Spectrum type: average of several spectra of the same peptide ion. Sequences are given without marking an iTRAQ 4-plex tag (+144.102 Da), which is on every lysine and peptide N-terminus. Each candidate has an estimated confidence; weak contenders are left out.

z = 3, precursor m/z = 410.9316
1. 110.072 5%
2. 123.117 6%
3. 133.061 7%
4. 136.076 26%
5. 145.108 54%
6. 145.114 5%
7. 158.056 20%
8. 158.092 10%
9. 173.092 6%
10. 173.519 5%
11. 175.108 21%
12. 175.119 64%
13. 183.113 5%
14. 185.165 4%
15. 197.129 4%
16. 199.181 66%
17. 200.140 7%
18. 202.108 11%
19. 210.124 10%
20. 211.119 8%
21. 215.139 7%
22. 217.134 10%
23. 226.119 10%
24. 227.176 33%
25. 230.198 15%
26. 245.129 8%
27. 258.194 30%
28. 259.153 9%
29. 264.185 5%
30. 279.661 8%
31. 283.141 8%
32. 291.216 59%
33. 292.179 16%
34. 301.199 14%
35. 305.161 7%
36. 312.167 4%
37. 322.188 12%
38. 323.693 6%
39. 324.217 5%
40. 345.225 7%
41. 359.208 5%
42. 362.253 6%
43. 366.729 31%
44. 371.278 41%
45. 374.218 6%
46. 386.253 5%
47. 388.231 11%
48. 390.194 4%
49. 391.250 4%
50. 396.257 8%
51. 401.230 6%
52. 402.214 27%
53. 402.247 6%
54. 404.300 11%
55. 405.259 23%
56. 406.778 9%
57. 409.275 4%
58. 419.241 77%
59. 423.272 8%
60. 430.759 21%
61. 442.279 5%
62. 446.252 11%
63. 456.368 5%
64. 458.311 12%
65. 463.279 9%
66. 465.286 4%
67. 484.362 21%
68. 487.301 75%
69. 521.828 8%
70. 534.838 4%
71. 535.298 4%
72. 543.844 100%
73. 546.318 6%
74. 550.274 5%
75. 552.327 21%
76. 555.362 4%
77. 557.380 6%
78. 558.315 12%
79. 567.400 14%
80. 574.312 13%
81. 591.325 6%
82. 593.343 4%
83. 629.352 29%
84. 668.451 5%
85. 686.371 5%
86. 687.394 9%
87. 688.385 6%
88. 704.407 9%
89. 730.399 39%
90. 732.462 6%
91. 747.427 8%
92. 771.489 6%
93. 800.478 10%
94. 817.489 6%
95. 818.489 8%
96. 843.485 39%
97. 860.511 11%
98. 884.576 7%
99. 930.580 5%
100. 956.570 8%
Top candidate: IILTARPFR
Confidence: near certain
Close rivals: n/a
Modified residues: only the fixed ones; Elemental formula: C55[13C]3H99N16[15N]O12; Theoretical neutral mass: 1229.7730 Da
Annotated peaks:
175.119 y1
322.188 y2
419.241 y3
210.124 y3++
323.693 y5++
747.427 y6
374.218 y6++
860.511 y7
430.759 y7++
487.301 y8++
258.194 b1
371.278 b2
484.362 b3
406.778 b6++
158.092 y1-NH3
305.161 y2-NH3
401.230 y3-H2O
402.214 y3-NH3
558.315 y4-NH3
279.661 y4-NH3++
629.352 y5-NH3
730.399 y6-NH3
843.485 y7-NH3
956.570 y8-NH3
567.400 b4-H2O
230.198 a1
456.368 a3
405.259 precursor-NH3+++
173.092 int TA
197.129 int LT-H2O
199.181 int IL-CO
215.139 int LT
217.134 int PF-CO
227.176 int IL
245.129 int PF
442.279 int LTAR
145.108 tag ion

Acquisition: Source organism: Plasmodium falciparum. Which fragmentation method? HCD.